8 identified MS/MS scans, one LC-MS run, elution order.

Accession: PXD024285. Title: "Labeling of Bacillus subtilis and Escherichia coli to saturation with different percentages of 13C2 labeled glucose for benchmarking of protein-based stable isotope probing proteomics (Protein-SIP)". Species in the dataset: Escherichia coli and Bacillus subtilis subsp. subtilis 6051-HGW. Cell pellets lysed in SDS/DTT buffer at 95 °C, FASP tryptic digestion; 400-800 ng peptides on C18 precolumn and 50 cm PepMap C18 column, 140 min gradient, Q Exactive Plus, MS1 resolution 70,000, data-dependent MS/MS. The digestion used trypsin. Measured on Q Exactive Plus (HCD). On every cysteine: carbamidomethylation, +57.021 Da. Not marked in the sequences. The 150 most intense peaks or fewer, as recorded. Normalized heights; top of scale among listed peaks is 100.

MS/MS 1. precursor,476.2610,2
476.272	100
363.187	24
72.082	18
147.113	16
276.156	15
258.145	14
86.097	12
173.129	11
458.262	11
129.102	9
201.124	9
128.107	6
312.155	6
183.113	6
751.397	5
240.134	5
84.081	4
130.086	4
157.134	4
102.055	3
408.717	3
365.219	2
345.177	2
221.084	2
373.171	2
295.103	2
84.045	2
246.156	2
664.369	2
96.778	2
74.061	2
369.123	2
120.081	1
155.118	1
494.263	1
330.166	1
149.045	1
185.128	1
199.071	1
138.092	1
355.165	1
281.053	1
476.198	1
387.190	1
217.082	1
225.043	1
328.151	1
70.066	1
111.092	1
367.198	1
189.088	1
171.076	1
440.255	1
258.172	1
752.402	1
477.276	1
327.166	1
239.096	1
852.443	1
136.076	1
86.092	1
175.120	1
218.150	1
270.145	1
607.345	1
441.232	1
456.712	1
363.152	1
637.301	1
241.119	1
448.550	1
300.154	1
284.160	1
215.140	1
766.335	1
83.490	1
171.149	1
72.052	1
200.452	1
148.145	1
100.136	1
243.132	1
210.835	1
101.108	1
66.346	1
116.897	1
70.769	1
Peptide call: VTSGLEFAK, probability 99%
Explained intensity: 44%
Backbone bonds with an ion: 8 of 8
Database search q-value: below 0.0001
Measured neutral mass: 950.507 Da
Marked peaks: 72.082 [imm. V] | 74.061 [imm. T] | 84.045 [imm. E-H2O] | 84.081 [imm. K-NH3] | 86.097 [imm. L/I] | 101.108 [imm. K] | 102.055 [imm. E] | 120.081 [imm. F] | 129.102 [y1-H2O] | 130.086 [y1-NH3] | 147.113 [y1] | 171.076 [internal-TS-H2O] | 173.129 [a2] | 183.113 [b2-H2O] | 189.088 [internal-TS] | 201.124 [b2] | 218.150 [y2] | 240.134 [internal-SGL-H2O] | 258.145 [internal-SGL] | 270.145 [b3-H2O] | 300.154 [internal-GLE] | 327.166 [b4-H2O] | 345.177 [b4] | 365.219 [y3] | 367.198 [y7-H2O^2+] | 387.190 [internal-SGLE] | 440.255 [b5-H2O] | 458.262 [b5] | 494.263 [y4] | 607.345 [y5] | 664.369 [y6] | 751.397 [y7] | 752.402 [y7 M+1] | 852.443 [y8]

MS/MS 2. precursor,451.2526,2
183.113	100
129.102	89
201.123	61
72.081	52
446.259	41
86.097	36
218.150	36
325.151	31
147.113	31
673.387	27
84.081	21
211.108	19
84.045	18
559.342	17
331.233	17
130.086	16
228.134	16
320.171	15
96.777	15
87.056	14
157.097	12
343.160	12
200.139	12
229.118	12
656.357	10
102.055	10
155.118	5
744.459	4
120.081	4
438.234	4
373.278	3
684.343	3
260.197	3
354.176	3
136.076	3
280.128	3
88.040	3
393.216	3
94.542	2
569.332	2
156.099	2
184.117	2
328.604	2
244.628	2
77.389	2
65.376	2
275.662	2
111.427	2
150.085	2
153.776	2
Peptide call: EVNLDIAK, probability 99%
Explained intensity: 75%
Backbone bonds with an ion: 6 of 7
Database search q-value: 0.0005
Measured neutral mass: 900.491 Da
Marked peaks: 72.081 [imm. V] | 84.045 [imm. E-H2O] | 84.081 [imm. K-NH3] | 86.097 [imm. L/I] | 87.056 [imm. N] | 88.040 [imm. D] | 102.055 [a1] | 129.102 [y1-H2O] | 130.086 [y1-NH3] | 147.113 [y1] | 200.139 [y2-H2O] | 201.123 [a2] | 211.108 [b2-H2O] | 218.150 [y2] | 228.134 [internal-NL] | 229.118 [b2] | 325.151 [b3-H2O] | 331.233 [y3] | 343.160 [b3] | 438.234 [b4-H2O] | 446.259 [y4] | 559.342 [y5] | 656.357 [y6-NH3] | 673.387 [y6]

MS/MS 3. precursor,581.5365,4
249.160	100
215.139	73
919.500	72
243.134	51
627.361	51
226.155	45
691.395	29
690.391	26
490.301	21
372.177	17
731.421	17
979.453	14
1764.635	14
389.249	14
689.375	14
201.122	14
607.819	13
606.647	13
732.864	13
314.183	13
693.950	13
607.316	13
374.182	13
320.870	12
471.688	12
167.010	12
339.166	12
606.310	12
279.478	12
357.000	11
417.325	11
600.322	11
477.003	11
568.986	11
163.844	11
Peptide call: YLDDPKQSYGSAEEIHTITR, probability 90%
Explained intensity: 33%
Backbone bonds with an ion: 5 of 19
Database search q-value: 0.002
Measured neutral mass: 2322.117 Da
Marked peaks: 249.160 [a2] | 314.183 [y5^2+] | 372.177 [internal-EEI] | 389.249 [y3] | 490.301 [y4] | 606.310 [y16^3+] | 606.647 [y16^3+ M+1] | 607.316 [y11^2+] | 607.819 [y11^2+ M+1] | 627.361 [y5]

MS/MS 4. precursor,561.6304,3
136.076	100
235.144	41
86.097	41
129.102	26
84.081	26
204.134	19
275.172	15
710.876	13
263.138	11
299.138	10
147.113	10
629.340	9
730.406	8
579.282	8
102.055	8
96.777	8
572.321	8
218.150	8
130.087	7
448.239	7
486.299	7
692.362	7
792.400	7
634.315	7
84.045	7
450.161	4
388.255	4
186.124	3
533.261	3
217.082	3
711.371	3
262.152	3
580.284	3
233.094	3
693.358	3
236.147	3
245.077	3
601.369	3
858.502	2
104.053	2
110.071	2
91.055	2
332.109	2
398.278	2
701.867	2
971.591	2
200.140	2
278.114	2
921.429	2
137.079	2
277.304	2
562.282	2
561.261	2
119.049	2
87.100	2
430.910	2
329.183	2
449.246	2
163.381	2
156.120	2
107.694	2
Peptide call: VYYNGDIKENVLAGK, probability 99%
Explained intensity: 78%
Backbone bonds with an ion: 12 of 14
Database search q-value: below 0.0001
Measured neutral mass: 1681.869 Da
Marked peaks: 84.045 [imm. E-H2O] | 84.081 [imm. K-NH3] | 86.097 [imm. L/I] | 87.100 [imm. L/I M+1] | 102.055 [imm. E] | 129.102 [y1-H2O] | 130.087 [y1-NH3] | 136.076 [imm. Y] | 137.079 [imm. Y M+1] | 147.113 [y1] | 186.124 [y2-H2O] | 204.134 [y2] | 235.144 [a2] | 236.147 [a2 M+1] | 263.138 [b2] | 275.172 [y3] | 278.114 [internal-YN] | 388.255 [y4] | 450.161 [internal-YNGD] | 486.299 [y9^2+] | 572.321 [y11^2+] | 601.369 [y6] | 629.340 [y12^2+] | 701.867 [y13-H2O^2+] | 710.876 [y13^2+] | 730.406 [y7] | 792.400 [y14^2+] | 858.502 [y8] | 971.591 [y9]

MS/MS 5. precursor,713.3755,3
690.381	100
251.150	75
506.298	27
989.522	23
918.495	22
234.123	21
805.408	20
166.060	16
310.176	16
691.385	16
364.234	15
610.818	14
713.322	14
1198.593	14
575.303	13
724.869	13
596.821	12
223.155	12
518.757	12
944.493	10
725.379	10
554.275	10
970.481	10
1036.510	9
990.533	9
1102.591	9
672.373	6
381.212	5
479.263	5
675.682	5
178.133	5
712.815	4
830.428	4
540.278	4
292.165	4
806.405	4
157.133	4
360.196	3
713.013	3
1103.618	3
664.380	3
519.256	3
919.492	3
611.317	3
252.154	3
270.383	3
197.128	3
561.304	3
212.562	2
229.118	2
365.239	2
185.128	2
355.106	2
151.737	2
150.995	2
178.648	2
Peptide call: LHLDGKDGAELALDPSPVYK, probability 99%
Explained intensity: 75%
Backbone bonds with an ion: 12 of 19
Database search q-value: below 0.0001
Measured neutral mass: 2137.105 Da
Marked peaks: 157.133 [internal-LA-CO] | 185.128 [internal-LA] | 197.128 [internal-PV] | 223.155 [a2] | 229.118 [internal-LD] | 251.150 [b2] | 252.154 [b2 M+1] | 292.165 [y2-H2O] | 310.176 [y2] | 364.234 [b3] | 365.239 [b3 M+1] | 381.212 [internal-PSPV] | 479.263 [b4] | 506.298 [y4] | 518.757 [b10^2+] | 519.256 [b10^2+ M+1] | 575.303 [b11^2+] | 610.818 [b12^2+] | 611.317 [b12^2+ M+1] | 664.380 [b6] | 672.373 [y6-H2O] | 675.682 [y19^3+] | 690.381 [y6] | 691.385 [y6 M+1] | 724.869 [b14^2+] | 805.408 [y7] | 806.405 [y7 M+1] | 830.428 [y16^2+] | 918.495 [y8] | 919.492 [y8 M+1] | 944.493 [y18^2+] | 989.522 [y9] | 990.533 [y9 M+1] | 1036.510 [b10]

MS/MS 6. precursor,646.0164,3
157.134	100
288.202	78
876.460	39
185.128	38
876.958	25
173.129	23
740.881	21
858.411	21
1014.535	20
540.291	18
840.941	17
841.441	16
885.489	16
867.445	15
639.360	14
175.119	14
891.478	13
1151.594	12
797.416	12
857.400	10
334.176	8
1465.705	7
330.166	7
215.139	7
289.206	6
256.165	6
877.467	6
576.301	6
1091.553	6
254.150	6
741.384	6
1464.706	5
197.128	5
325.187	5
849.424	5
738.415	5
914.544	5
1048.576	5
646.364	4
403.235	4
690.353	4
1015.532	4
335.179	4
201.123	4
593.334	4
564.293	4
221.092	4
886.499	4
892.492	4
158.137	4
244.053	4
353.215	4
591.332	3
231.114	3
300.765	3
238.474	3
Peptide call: AIASITLDHEFVVHDIR, probability 99%
Explained intensity: 81%
Backbone bonds with an ion: 14 of 16
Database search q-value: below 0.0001
Measured neutral mass: 1935.027 Da
Marked peaks: 157.134 [a2] | 158.137 [a2 M+1] | 173.129 [internal-SI-CO] | 175.119 [y1] | 185.128 [b2] | 197.128 [internal-IT-H2O] | 201.123 [internal-SI] | 215.139 [internal-IT] | 256.165 [b3] | 288.202 [y2] | 289.206 [y2 M+1] | 325.187 [b4-H2O] | 330.166 [internal-TLD] | 403.235 [y3] | 540.291 [y4] | 576.301 [y9^2+] | 639.360 [y5] | 690.353 [y11^2+] | 738.415 [y6] | 740.881 [y12^2+] | 741.384 [y12^2+ M+1] | 797.416 [y13^2+] | 840.941 [y14^2+] | 841.441 [y14^2+ M+1] | 867.445 [y15-H2O^2+] | 876.460 [y15^2+] | 876.958 [y15^2+ M+1] | 877.467 [y15^2+ M+2] | 885.489 [y7] | 886.499 [y7 M+1] | 1014.535 [y8] | 1015.532 [y8 M+1] | 1151.594 [y9]

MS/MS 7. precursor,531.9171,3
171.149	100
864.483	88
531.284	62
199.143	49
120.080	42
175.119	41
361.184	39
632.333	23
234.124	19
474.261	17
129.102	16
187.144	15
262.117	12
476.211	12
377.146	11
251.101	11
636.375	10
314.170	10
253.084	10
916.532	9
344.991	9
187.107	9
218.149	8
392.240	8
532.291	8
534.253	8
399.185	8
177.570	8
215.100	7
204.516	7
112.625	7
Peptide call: NFDVLDEETGLADR, probability 99%
Explained intensity: 32%
Backbone bonds with an ion: 7 of 13
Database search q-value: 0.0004
Measured neutral mass: 1592.729 Da
Marked peaks: 120.080 [imm. F] | 175.119 [y1] | 234.124 [a2] | 262.117 [b2] | 361.184 [y3] | 377.146 [b3] | 474.261 [y4] | 476.211 [b4] | 632.333 [y6]

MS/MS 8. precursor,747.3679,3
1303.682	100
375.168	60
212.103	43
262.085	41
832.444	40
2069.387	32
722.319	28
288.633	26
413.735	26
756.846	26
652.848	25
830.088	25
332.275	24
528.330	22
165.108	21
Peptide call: M[Oxidation]NIFEASQPNFLEQLDLSK, probability 90%
Explained intensity: 58%
Backbone bonds with an ion: 5 of 18
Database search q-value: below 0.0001
Measured neutral mass: 2239.082 Da
Marked peaks: 212.103 [internal-PN] | 262.085 [b2] | 375.168 [b3] | 722.319 [b6] | 832.444 [y7] | 1303.682 [y11]